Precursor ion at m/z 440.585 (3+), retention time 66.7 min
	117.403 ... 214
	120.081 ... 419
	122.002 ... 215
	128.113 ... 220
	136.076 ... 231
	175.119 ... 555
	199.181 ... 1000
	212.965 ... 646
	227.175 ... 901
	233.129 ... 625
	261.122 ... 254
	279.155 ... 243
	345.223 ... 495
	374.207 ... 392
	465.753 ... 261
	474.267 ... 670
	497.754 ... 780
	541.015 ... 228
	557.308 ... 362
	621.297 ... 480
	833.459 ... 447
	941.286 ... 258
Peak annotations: 175.12 = y1 +R, 345.22 = y3 +AV, 474.27 = y4 +E, 621.30 = y5 +M(ox), 497.75 = y8++ +PYL, 227.18 = b2 +LL, 465.75 = y8-CH4SO++, 199.18 = a2, 233.13 = internal-PY-CO, 261.12 = internal-PY, 374.21 = internal-PYL, 136.08 = immonium Y
Candidate sequences:
#1 LLVPYLM(ox)EAVR (99%)
Mods: oxidation on M7; Chemical formula: C61H102N14O16S; Bond coverage: 6 of 10; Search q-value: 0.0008; Precursor neutral mass: 1318.733 Da; Order taken from the database: P4-L6, A9-V10

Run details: The sample was obtained from Bos taurus. Experimental condition: strain: German Holstein; material: kidney cortex and medulla; medium: total mixed ration, 15% crude protein. The protease used was trypsin. Acquisition was done on Q Exactive HF.